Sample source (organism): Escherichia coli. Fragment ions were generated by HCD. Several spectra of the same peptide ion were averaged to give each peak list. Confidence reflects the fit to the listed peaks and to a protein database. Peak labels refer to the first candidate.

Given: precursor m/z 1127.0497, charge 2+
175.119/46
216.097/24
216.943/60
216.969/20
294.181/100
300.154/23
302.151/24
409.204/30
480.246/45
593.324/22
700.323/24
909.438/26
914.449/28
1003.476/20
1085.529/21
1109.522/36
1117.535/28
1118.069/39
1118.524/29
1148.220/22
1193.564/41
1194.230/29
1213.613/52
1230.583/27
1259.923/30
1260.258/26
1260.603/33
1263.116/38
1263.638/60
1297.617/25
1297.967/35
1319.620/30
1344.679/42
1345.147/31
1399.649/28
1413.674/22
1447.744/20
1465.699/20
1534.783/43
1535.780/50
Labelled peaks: 294.18 = y2 | 409.20 = y3 | 480.25 = y4 | 593.32 = y5 | 914.45 = y8 | 1319.62 = y11 | 1447.74 = y12 | 1534.78 = y13 | 1118.07 = precursor-H2O++ | 1118.52 = precursor-NH3++ | 300.15 = int IAD | 1535.78 = y13 13C
Potential peptides:
1. GSTN[Deamidated]TSGISKYELSSFIADFK [90%]
Mods: deamidation on N4 | Calculated mass: 2252.0849 Da | Intensity explained: 34% | Bonds covered: 8 of 20 | Protein match: Nickel/cobalt homeostasis protein RcnB (rcnB, P64534) | Position in protein: 27-47 | Protein's organism: Escherichia coli